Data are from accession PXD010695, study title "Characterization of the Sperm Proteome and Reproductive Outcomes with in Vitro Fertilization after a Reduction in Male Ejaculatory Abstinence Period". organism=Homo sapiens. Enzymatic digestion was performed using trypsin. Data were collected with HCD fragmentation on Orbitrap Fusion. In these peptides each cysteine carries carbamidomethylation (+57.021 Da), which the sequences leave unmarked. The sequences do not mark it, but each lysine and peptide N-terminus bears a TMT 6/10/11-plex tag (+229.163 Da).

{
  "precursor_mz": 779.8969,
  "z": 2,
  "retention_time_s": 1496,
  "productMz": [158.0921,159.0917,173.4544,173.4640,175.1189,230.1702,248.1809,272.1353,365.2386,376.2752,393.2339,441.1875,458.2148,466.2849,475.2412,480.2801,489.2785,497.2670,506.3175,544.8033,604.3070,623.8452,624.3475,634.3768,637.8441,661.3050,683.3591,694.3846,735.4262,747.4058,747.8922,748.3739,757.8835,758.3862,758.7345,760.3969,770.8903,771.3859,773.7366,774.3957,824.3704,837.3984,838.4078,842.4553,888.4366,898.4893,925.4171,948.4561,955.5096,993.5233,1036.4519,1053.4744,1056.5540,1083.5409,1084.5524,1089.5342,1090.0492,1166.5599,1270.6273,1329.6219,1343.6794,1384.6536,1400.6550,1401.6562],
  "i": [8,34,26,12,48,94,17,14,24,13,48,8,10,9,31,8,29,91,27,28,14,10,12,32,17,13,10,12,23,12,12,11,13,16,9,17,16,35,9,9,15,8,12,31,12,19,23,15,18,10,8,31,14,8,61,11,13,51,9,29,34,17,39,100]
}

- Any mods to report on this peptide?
  None.

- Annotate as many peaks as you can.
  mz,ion
230.17,cleaved tag
1084.55,b7
1166.56,y9
393.23,b1
175.12,y1
771.39,precursor-17^2+
159.09,immonium W
634.38,b3
1053.47,y8
475.24,y3
506.32,b2
365.24,a1
925.42,y7
735.43,b4
898.49,b5
955.51,b6
770.89,precursor-18^2+
824.37,y6
1056.55,a7
272.14,y2-17
661.31,y5
458.21,y3-17
1270.63,b8
158.09,y1-17
1036.45,y8-17

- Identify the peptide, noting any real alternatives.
  * YLQTYGEWNR (99%)

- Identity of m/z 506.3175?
  For m/z 506.3175, the assignment is b2: the first 2 residues (YL), charge 1+.

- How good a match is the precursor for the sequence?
  m/z calculated: 779.8962. Resulting error: +0.9 ppm.

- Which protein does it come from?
  WD repeat-containing protein 11 (WDR11, Q9BZH6), residues 1082 to 1091.